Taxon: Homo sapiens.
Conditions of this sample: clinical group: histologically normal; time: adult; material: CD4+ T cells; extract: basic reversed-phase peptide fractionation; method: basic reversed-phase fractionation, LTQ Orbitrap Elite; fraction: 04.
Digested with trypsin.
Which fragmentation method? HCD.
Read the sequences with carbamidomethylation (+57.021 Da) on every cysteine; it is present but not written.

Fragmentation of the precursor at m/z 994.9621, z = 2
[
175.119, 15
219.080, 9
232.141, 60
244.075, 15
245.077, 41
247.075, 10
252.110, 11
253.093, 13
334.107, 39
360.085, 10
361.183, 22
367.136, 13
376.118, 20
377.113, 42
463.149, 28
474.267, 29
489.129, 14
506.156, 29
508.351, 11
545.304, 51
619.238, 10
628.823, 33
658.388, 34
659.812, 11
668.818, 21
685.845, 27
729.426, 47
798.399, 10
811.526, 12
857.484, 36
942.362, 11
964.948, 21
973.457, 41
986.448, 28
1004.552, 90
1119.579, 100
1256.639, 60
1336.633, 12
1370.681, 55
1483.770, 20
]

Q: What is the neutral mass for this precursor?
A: Computed: 1987.910 Da. Method: (m/z − 1.00728) × 2.

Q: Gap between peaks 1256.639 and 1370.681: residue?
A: Taking the difference yields 114.042, in agreement with asparagine (N), residue mass 114.043.

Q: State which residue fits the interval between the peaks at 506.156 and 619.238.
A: Observed 113.082, residue mass 113.084, matched to leucine or isoleucine (L/I).

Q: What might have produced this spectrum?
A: [Carbamyl]-SMDELNHDFQALALEGR, probability 99%

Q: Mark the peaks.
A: 175.119 [y1], 232.141 [y2], 361.183 [y3], 474.267 [y4], 545.304 [y5], 658.388 [y6], 729.426 [y7], 857.484 [y8], 1004.552 [y9], 1119.579 [y10], 1256.639 [y11], 628.823 [y11²⁺], 1370.681 [y12], 685.845 [y12²⁺], 1483.770 [y13], 377.113 [b3], 506.156 [b4], 619.238 [b5], 798.399 [y14-NH3²⁺], 244.075 [b2-H2O], 986.448 [prec-NH3²⁺], 219.080 [internal-MD-CO], 245.077 [internal-DE], 247.075 [internal-MD], 252.110 [internal-NH], 253.093 [internal-HD], 367.136 [internal-NHD], 376.118 [internal-MDE]

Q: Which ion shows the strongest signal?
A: m/z: 1119.579 | Ion: y10 | Description: the last 10 residues (DFQALALEGR), charge 1+

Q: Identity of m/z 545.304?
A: Peak at m/z 545.304, assigned y5: the last 5 residues (ALEGR), charge 1+.

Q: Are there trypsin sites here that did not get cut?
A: No missed sites.